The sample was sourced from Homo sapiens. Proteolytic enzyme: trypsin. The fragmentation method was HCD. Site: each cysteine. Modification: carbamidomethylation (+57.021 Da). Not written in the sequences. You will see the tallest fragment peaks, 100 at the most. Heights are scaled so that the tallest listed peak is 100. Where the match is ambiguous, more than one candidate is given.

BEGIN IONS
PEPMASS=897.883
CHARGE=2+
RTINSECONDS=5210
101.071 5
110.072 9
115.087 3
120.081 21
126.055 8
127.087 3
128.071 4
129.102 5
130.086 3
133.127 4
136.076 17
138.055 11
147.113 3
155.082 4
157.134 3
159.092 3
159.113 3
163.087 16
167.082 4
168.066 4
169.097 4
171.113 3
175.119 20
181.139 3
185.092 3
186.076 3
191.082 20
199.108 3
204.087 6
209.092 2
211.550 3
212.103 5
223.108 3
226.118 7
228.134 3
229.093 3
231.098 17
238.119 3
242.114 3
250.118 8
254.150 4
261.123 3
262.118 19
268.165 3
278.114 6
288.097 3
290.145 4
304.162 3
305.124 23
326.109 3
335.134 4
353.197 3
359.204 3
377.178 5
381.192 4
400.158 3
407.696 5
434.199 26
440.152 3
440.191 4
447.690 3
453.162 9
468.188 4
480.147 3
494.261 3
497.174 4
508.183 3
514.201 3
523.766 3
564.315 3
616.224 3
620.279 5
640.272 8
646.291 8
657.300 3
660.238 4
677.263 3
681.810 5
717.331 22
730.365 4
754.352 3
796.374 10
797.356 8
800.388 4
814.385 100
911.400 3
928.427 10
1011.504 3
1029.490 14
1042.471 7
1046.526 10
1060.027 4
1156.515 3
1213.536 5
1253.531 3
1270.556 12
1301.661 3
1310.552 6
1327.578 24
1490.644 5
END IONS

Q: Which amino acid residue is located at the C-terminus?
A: The residue is arginine (R).

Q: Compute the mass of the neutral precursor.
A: 1793.751 Da, from (m/z − 1.00728) × 2.

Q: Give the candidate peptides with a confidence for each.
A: (+43.01)-FNYGGGNNNPPWGSDR
Confidence: 99%

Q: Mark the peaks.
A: y1 (175.119) | y2 (290.145) | y3 (377.178) | y4 (434.199) | y5 (620.279) | y6 (717.331) | y7 (814.385) | y8 (928.427) | y9 (1042.471) | y10 (1156.515) | y11 (1213.536) | y12 (1270.556) | y13 (1327.578) | y14 (1490.644) | b1 (191.082) | b2 (305.124) | b3 (468.188) | y7-H2O (796.374) | y7-NH3 (797.356) | y8-NH3 (911.400) | y12-NH3 (1253.531) | y13-NH3 (1310.552) | b2-NH3 (288.097) | b4-NH3 (508.183) | a1 (163.087) | a3 (440.191) | internal NP (212.103) | internal NN (229.093) | internal NY-CO (250.118) | internal NY (278.114) | internal NYG (335.134) | internal PPW (381.192) | internal GNNN (400.158) | internal PPWGSD (640.272) | F immonium (120.081) | Y immonium (136.076) | W immonium (159.092)